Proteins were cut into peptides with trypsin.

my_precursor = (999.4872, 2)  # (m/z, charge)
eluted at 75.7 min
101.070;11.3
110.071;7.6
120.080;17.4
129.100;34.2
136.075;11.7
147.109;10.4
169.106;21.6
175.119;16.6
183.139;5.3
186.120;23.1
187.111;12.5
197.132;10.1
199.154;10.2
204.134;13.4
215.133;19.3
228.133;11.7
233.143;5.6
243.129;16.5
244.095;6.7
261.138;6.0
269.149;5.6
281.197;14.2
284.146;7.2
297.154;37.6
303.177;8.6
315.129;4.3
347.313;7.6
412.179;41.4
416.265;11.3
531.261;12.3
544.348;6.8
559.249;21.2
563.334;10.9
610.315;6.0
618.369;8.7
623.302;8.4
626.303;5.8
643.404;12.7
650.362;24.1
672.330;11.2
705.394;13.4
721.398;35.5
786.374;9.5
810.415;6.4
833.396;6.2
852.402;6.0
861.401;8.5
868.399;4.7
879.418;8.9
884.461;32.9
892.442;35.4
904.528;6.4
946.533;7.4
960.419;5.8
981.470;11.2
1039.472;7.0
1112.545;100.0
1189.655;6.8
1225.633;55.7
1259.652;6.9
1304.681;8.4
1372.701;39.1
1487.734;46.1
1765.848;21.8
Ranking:
1. DVPAQDFINNYASFLQR 99%
Elemental formula: C90H132N24O28
Error: -2.2 ppm
Intensity explained: 53%
Backbone bonds with an ion: 12 of 16
Assignments:
y1 +R	175.119
y2 +Q	303.177
y3 +L	416.265
y4 +F	563.334
y5 +S	650.362
y6 +A	721.398
y7 +Y	884.461
y9 +NN	1112.545
y10 +I	1225.633
y11 +F	1372.701
y12 +D	1487.734
y15(2+) +PAQ	892.442
y8-NH3	981.470
internal IN	228.133
internal QD	244.095
internal PAQ	297.154
internal AQD	315.129
internal PAQDF	559.249
immonium Q	101.070
immonium F	120.080
immonium Y	136.075